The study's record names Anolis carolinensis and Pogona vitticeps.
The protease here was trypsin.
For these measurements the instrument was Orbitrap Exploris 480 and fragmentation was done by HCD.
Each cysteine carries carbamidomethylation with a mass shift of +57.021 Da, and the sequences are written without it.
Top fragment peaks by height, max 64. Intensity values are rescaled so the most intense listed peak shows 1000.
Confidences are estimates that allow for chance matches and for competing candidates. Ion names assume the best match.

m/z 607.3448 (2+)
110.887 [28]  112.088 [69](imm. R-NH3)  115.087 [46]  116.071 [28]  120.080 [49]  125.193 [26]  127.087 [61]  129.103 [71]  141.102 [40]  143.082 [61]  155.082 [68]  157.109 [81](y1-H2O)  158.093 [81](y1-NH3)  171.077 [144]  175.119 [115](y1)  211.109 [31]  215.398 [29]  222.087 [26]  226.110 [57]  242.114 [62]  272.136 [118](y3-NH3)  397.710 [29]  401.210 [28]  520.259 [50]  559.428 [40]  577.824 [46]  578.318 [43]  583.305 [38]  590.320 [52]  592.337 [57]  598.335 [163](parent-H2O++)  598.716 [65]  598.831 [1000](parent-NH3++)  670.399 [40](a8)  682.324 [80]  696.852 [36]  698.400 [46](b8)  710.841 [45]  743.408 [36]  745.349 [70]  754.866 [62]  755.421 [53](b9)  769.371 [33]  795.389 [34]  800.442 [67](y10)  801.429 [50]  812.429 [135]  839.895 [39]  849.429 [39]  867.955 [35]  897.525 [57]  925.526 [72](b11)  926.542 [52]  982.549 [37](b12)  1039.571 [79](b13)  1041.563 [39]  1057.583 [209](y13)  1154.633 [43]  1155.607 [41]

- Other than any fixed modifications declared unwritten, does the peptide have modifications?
  Negative.

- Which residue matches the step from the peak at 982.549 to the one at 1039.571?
  Measured gap 57.022 versus residue mass 57.021: a match to glycine (G).

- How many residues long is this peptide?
  Residue count: 14.

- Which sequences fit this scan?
  RGSIGGGIGGIGGR
Estimated confidence: 99%